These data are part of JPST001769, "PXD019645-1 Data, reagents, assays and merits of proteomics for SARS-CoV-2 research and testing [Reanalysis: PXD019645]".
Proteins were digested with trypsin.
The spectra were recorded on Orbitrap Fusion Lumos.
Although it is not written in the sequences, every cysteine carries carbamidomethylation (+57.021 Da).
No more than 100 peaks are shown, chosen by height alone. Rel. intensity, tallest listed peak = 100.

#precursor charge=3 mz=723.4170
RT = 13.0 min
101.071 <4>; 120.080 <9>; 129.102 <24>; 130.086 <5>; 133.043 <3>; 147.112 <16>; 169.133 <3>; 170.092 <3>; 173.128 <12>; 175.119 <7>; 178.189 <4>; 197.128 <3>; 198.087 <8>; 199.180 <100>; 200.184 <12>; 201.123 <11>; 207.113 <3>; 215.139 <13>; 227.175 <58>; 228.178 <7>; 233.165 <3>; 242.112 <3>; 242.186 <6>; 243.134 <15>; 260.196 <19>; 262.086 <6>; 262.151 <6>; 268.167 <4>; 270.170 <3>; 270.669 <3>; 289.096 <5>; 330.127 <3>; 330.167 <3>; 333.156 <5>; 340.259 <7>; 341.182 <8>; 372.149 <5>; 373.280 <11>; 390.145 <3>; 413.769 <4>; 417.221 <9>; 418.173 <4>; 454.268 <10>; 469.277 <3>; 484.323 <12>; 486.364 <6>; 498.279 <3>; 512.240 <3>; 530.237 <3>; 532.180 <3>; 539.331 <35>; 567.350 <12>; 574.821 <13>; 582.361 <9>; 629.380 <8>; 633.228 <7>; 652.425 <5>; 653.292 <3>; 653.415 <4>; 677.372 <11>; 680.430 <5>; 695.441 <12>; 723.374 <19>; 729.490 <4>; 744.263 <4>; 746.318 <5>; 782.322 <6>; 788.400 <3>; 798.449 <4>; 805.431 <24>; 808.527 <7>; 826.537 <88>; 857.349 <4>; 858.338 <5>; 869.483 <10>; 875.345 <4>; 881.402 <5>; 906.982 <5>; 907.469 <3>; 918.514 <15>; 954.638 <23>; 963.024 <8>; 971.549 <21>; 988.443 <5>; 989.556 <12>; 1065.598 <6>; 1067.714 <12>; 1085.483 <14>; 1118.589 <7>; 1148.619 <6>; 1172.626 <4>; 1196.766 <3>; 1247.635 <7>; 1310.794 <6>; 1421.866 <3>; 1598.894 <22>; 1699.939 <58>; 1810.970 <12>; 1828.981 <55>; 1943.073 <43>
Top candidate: LLLETCQNELKPGSVLLLK (0.99)
Formula: C97H170N24O29S
Precursor error: +0.3 ppm
Share of listed intensity explained: 58%
Cleavages seen: 14 of 18
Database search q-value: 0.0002
Neutral mass: 2167.229 Da
Assignments:
- 101.071: imm(Q)
- 129.102: y1-H2O
- 130.086: y1-NH3
- 133.043: imm(C(cam))
- 147.112: y1
- 199.180: a2
- 200.184: a2 isotope
- 215.139: int LE-CO
- 227.175: b2
- 228.178: b2 isotope
- 242.112: int PGS
- 242.186: y2-H2O
- 243.134: int LE
- 260.196: y2
- 262.086: int TC
- 289.096: int CQ
- 340.259: b3
- 341.182: int PGSV
- 372.149: int QNE
- 373.280: y3
- 390.145: int TCQ
- 413.769: y8++
- 454.268: int PGSVL
- 486.364: y4
- 532.180: int CQNE
- 567.350: int PGSVLL
- 729.490: y7
- 808.527: y8-H2O
- 826.537: y8
- 954.638: y9
- 963.024: y17-NH3++
- 1067.714: y10
- 1196.766: y11
- 1310.794: y12
- 1598.894: y14
- 1699.939: y15
- 1810.970: y16-H2O
- 1828.981: y16